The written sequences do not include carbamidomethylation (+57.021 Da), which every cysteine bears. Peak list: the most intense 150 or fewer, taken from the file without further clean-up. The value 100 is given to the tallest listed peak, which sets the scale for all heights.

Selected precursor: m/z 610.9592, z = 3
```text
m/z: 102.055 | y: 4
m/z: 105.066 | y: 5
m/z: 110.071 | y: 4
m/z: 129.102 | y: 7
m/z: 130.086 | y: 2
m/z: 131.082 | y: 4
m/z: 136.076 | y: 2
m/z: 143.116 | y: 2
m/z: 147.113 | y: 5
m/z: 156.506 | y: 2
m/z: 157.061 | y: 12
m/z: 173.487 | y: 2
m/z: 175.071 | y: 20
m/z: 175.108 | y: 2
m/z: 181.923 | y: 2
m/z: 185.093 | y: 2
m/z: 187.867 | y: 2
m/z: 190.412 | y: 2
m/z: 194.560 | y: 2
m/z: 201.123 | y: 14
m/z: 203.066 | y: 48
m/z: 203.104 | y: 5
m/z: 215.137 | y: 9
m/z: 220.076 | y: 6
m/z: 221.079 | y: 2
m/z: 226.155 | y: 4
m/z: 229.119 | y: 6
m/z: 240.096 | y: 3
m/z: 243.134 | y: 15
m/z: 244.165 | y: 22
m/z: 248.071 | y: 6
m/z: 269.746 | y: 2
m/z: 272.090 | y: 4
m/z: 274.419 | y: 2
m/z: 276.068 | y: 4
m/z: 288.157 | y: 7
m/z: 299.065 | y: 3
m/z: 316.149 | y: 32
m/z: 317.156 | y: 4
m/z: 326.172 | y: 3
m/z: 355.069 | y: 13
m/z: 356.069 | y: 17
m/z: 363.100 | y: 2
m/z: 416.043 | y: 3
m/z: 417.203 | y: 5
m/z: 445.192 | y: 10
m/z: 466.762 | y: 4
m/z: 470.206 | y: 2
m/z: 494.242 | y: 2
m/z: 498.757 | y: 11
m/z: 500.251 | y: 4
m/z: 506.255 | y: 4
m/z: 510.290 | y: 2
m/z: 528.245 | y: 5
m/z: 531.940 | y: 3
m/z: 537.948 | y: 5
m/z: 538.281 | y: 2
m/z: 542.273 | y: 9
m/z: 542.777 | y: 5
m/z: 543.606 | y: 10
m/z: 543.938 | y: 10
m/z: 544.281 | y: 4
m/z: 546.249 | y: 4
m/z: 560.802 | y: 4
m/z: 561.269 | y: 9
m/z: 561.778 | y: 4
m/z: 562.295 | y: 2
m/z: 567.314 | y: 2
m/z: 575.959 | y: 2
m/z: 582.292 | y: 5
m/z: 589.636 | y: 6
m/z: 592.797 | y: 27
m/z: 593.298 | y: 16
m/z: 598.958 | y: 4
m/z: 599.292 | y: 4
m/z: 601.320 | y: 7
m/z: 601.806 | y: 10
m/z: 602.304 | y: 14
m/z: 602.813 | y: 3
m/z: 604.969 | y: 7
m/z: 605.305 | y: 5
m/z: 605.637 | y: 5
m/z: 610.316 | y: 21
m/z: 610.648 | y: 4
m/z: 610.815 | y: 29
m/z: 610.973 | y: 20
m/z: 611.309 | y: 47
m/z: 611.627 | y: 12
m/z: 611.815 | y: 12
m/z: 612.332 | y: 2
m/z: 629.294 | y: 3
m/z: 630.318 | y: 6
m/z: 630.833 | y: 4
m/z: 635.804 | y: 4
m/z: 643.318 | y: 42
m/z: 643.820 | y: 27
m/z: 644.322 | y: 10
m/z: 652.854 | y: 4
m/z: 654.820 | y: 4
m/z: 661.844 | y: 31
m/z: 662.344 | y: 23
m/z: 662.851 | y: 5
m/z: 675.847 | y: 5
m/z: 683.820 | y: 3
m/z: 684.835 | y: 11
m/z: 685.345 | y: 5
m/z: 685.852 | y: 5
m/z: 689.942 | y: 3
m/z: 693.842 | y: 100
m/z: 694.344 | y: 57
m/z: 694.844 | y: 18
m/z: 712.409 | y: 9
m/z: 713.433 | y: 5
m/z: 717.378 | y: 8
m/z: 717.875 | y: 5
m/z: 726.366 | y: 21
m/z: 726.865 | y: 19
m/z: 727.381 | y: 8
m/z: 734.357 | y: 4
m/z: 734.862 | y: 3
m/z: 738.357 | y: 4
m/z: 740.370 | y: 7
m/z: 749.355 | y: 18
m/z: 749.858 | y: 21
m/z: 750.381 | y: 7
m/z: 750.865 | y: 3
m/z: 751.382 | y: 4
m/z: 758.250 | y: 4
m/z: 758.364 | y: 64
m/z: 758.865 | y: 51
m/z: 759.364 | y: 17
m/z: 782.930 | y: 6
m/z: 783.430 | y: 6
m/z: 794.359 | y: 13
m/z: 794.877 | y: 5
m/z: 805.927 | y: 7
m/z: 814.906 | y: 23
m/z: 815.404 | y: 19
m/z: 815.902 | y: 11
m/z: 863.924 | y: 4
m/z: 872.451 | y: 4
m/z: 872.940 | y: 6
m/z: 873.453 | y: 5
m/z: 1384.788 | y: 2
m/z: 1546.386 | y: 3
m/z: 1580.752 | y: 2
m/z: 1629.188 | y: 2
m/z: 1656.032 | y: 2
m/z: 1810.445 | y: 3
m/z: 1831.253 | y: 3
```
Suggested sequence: SDLETTTSHM(ox)PRSGAPK (99%)
Mods: oxidation on M10 | Chemical formula: C74H123N23O29S | Calculated mass: 1829.8578 Da | Error: -1.1 ppm | Intensity explained: 62% | From protein: Transforming growth factor beta-1-induced transcript 1 protein (TGFB1I1, O43294) | Position in protein: 9-25 | Organism: Homo sapiens | Order not fixed by the main ion series: S1-D2, H9-M10, P11-A15
Peak identities: immonium E (102.055), immonium H (110.071), y(1)-H2O (129.102), y(1)-NH3 (130.086), y(1) (147.113), a(2) (175.071), TT-CO internal (175.108), TT-H2O internal (185.093), DL-CO internal (201.123), b(2) (203.066), TT internal (203.104), LE-CO internal (215.137), y(2)-H2O (226.155), DL internal (229.119), LE internal (243.134), y(2) (244.165), a(3) (288.157), b(3) (316.149), b(3) isotope (317.156), b(4) (445.192), y(9)(2+) (498.757), y(10)(2+) (542.273), y(10)(2+) isotope (542.777), y(15)(3+) (543.606), y(15)(3+) isotope (543.938), y(11)(2+) (592.797), y(11)(2+) isotope (593.298), y(12)(2+) (643.318), y(12)(2+) isotope (643.820), y(12)(2+) 2nd isotope (644.322), y(13)-CH4SO(2+) (661.844), y(13)-CH4SO(2+) isotope (662.344), y(13)-CH4SO(2+) 2nd isotope (662.851), y(13)-H2O(2+) (684.835), y(13)(2+) (693.842), y(13)(2+) isotope (694.344), y(13)(2+) 2nd isotope (694.844), y(7) (712.409), y(14)-CH4SO(2+) (726.366), y(14)-CH4SO(2+) isotope (726.865), y(14)-H2O(2+) (749.355), y(14)-NH3(2+) (749.858), y(14)(2+) (758.364), y(14)(2+) isotope (758.865), y(14)(2+) 2nd isotope (759.364), b(15)(2+) (794.359), y(15)(2+) (814.906), y(15)(2+) isotope (815.404), y(15)(2+) 2nd isotope (815.902)

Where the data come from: The sample originates from Homo sapiens. Method used for fragmentation: HCD.